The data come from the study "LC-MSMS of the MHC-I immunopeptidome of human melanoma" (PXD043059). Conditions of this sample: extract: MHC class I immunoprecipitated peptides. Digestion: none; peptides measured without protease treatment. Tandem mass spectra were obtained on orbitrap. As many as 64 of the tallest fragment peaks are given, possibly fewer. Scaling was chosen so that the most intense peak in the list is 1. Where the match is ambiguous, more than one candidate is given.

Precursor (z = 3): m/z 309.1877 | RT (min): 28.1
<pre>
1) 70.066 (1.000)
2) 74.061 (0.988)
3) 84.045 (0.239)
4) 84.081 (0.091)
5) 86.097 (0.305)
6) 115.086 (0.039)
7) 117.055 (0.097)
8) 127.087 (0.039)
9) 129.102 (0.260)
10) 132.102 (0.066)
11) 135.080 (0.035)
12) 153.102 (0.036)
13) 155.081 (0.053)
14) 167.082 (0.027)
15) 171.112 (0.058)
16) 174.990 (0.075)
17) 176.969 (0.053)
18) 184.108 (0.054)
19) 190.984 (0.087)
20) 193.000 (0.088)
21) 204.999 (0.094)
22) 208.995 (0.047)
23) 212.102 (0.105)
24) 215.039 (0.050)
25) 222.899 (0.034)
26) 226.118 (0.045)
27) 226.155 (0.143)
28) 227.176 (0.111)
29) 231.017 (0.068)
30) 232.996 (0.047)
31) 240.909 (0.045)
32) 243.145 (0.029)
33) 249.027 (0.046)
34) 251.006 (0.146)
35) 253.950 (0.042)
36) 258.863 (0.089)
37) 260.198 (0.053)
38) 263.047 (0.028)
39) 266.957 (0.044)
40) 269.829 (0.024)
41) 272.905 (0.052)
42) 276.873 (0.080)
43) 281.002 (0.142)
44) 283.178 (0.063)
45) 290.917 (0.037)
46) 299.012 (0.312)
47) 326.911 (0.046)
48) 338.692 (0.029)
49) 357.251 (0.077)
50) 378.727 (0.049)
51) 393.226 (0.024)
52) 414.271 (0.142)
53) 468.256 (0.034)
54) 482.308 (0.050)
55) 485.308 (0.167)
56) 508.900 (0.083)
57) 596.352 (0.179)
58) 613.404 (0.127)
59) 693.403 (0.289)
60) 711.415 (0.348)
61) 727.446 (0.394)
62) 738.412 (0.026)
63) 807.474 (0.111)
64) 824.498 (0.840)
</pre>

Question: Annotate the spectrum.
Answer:
y1 +L: 132.102
y2 +K: 260.198
y3 +P: 357.251
y4 +G: 414.271
y5 +A: 485.308
y6 +K: 613.404
y7 +N: 727.446
y8 +P: 824.498
y8-17: 807.474
a1: 74.061
a2: 171.112
int. GP-28: 127.087
int. GP: 155.081
int. PN-28: 184.108
int. PN: 212.102
int. AGP: 226.118
int. PK: 226.155
int. NK: 243.145
int. GPK: 283.178
int. PNKAG: 468.256
imm(P): 70.066
imm(K-17): 84.081
imm(L/I): 86.097

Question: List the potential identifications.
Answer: TPNKAGPKL [99%]

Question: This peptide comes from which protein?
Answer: G patch domain-containing protein 8 (GPATCH8, Q9UKJ3), residues 1115 to 1123.